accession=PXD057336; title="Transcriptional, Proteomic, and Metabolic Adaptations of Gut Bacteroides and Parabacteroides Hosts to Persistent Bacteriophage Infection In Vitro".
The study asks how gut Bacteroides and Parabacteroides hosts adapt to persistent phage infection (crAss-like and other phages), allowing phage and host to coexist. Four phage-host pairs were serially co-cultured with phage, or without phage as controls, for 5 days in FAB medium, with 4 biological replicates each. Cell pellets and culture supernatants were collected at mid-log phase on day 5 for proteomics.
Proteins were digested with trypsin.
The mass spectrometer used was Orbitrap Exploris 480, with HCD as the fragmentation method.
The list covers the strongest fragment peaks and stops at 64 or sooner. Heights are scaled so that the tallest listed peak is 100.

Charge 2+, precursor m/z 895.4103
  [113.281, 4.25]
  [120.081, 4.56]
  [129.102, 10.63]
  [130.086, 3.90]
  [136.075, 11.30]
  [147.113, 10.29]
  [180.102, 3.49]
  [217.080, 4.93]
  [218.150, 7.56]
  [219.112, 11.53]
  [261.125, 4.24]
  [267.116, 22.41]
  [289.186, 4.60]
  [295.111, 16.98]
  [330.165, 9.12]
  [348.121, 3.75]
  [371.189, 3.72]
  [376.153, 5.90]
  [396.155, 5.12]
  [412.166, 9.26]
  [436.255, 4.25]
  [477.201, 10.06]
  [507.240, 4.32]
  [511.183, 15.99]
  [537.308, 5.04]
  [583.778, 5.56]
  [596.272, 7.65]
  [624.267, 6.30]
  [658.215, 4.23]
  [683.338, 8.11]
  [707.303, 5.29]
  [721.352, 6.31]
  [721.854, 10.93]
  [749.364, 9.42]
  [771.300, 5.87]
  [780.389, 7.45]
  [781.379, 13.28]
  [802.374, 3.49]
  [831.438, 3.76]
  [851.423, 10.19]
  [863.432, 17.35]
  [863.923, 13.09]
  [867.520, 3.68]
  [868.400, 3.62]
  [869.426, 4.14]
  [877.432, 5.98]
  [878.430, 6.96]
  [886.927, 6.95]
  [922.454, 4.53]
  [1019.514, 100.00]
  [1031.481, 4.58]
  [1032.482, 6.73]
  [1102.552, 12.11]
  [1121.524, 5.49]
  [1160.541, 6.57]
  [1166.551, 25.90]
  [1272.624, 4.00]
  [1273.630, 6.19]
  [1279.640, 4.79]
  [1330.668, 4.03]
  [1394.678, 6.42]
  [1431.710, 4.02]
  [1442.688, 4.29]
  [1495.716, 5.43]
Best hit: YMTDIM[+15.9949]PAANETFAAK
Reliability: confident, 99%
PTMs: oxidation on M6 | Elemental formula: C78H120N18O26S2 | Matched intensity: 68% | Backbone bonds with an ion: 13 of 15 | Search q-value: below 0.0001 | Precursor neutral mass: 1788.806 Da | Stretches of unproven order: Y1-M2, N10-E11
Interpreted peaks: 1019.514 [y10]; 1166.551 [y11]; 267.116 [a2]; 295.111 [b2]; 511.183 [b4]; 1102.552 [y11-CH4SO]; 219.112 [internal-FA]; 136.075 [imm Y]; 129.102 [y1-H2O]; 147.113 [y1]; 851.423 [y8]; 477.201 [internal-TDIM[+15.9949]]; 330.165 [internal-TDI]; 596.272 [a5]; 218.150 [y2]; 780.389 [y7]; 1394.678 [y13]; 624.267 [b5]; 376.153 [internal-DIM[+15.9949]]; 771.300 [b6]; 583.778 [y11^2+]; 1495.716 [y14]; 707.303 [b6-CH4SO]; 396.155 [b3]; 537.308 [y5]; 217.080 [internal-TD]; 1279.640 [y12]; 289.186 [y3]; 120.081 [imm F]; 922.454 [y9]; 436.255 [y4]; 261.125 [internal-IM[+15.9949]]; 1330.668 [y13-CH4SO]; 1431.710 [y14-CH4SO]; 130.086 [y1-NH3]; 348.121 [internal-MTD]